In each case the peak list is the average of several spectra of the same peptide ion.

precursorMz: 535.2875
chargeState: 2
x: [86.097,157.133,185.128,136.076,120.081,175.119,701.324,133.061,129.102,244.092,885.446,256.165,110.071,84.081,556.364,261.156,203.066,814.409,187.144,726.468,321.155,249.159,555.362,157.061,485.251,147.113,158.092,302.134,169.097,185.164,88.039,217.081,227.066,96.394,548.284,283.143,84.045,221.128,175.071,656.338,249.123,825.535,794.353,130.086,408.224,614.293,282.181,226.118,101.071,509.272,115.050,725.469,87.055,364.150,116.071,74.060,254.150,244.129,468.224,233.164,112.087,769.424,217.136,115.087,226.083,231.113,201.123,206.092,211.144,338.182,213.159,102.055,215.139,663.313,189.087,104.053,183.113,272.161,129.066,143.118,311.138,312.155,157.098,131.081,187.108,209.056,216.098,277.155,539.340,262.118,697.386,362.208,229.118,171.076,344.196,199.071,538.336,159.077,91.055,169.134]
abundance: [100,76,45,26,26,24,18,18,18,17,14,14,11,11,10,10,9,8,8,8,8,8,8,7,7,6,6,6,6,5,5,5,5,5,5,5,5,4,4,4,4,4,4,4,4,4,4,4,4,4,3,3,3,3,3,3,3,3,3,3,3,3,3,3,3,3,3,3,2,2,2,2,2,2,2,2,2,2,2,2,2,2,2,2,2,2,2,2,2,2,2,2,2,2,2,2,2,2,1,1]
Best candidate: ALALSEFYR [0.99]
Modified residues: none; Chemical formula: C50H76N12O14; Explained intensity: 57%; Bonds covered: 7 of 8
Labelled peaks: {"immonium E-H2O": 84.05, "immonium L/I": 86.10, "immonium E": 102.06, "immonium R-NH3": 112.09, "immonium F": 120.08, "immonium Y": 136.08, "a2": 157.13, "y1-NH3": 158.09, "y1": 175.12, "internal LS-H2O": 183.11, "b2": 185.13, "internal SE-CO": 189.09, "internal SE-H2O": 199.07, "internal LS": 201.12, "internal SE": 217.08, "internal ALS-H2O": 254.15, "b3": 256.17, "internal ALS": 272.16, "internal FY-CO": 283.14, "internal FY": 311.14, "y2-NH3": 321.16, "y2": 338.18, "internal SEF": 364.15, "y3-NH3": 468.22, "y3": 485.25, "y4": 614.29, "y5": 701.32, "y6": 814.41, "y7": 885.45}

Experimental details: The sample was sourced from Escherichia coli. The experiment used HCD for fragmentation.